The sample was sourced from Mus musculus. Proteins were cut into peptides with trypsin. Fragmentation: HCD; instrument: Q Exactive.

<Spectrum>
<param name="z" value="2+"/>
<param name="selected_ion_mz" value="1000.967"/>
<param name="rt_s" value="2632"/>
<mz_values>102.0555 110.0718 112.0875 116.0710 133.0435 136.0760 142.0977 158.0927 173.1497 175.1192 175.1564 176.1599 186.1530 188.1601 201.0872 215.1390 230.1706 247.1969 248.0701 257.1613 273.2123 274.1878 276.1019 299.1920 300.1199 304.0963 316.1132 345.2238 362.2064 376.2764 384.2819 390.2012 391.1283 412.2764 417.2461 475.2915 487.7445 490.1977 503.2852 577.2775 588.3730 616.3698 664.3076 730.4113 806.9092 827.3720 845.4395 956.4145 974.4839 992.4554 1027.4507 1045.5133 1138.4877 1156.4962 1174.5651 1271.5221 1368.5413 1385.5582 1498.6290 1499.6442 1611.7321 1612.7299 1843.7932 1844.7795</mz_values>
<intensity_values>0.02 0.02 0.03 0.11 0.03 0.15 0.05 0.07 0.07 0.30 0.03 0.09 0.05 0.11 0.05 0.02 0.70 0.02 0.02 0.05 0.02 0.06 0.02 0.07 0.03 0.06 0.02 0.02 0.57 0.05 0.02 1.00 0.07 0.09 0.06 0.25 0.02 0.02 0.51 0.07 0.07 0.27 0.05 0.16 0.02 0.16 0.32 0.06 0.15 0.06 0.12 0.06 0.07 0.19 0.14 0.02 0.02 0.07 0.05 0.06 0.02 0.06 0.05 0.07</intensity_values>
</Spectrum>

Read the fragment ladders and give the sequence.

Charge 2+ and m/z 1000.967 put the neutral mass of the precursor at 1999.919 Da.

Stepping through the y ions from the C-terminus, beginning from water plus a proton (19.018):
y1 175.1192: +156.1014 = R
y2 274.1878: +99.0686 = V
y3 417.2461: +143.0583 = E(+14.02)
y4 577.2775: +160.0314 = C(+57.02)
y5 664.3076: +87.0301 = S
y6 827.3720: +163.0644 = Y
y7 956.4145: +129.0425 = E
y8 1027.4507: +71.0362 = A
y9 1156.4962: +129.0455 = E
y10 1271.5221: +115.0259 = D
y11 1385.5582: +114.0361 = N
y13 1611.7321: +226.1739 = tentatively L/I + L/I
The gap from the last y ion to the whole peptide (MH+) is 389.19, which corresponds to C(+57.02) with the terminal +229.16

The b series is read from the N-terminus and starts from a proton (1.007):
b1 390.2012: +389.1939 = C(+57.02) with the terminal +229.16
b2 503.2852: +113.0840 = L/I
b3 616.3698: +113.0846 = L/I
b4 730.4113: +114.0415 = N
b5 845.4395: +115.0282 = D
b6 974.4839: +129.0444 = E
b7 1045.5133: +71.0294 = A
b8 1174.5651: +129.0518 = E

The matching peptide is [TMT6plex]-C[Carbamidomethyl]LLNDEAEYSC[Carbamidomethyl]E[Methyl]VR; 1999.918 Da is its calculated mass. The steps do not tell L from I, so the letters chosen there are not shown by the ladders.

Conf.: good
Labelled peaks: 175.1192 [y1+], 274.1878 [y2+], 417.2461 [y3+], 577.2775 [y4+], 664.3076 [y5+], 827.3720 [y6+], 956.4145 [y7+], 1027.4507 [y8+], 1156.4962 [y9+], 1271.5221 [y10+], 1385.5582 [y11+], 1611.7321 [y13+], 390.2012 [b1+], 503.2852 [b2+], 616.3698 [b3+], 730.4113 [b4+], 845.4395 [b5+], 974.4839 [b6+], 1045.5133 [b7+], 1174.5651 [b8+], 158.0927 [y1-NH3+], 257.1613 [y2-NH3+], 1138.4877 [y9-H2O+], 1368.5413 [y11-NH3+], 362.2064 [a1+], 475.2915 [a2+], 588.3730 [a3+], 992.4554 [prec-NH3++], 201.0872 [int. EA], 248.0701 [int. SC[Carbamidomethyl]], 276.1019 [int. C[Carbamidomethyl]E[Methyl]-CO], 304.0963 [int. C[Carbamidomethyl]E[Methyl]], 316.1132 [int. DEA], 391.1283 [int. SC[Carbamidomethyl]E[Methyl]], 490.1977 [int. SC[Carbamidomethyl]E[Methyl]V], 102.0555 [immonium E], 112.0875 [immonium R-NH3], 133.0435 [immonium C(cam)], 136.0760 [immonium Y], 230.1706 [whole tag]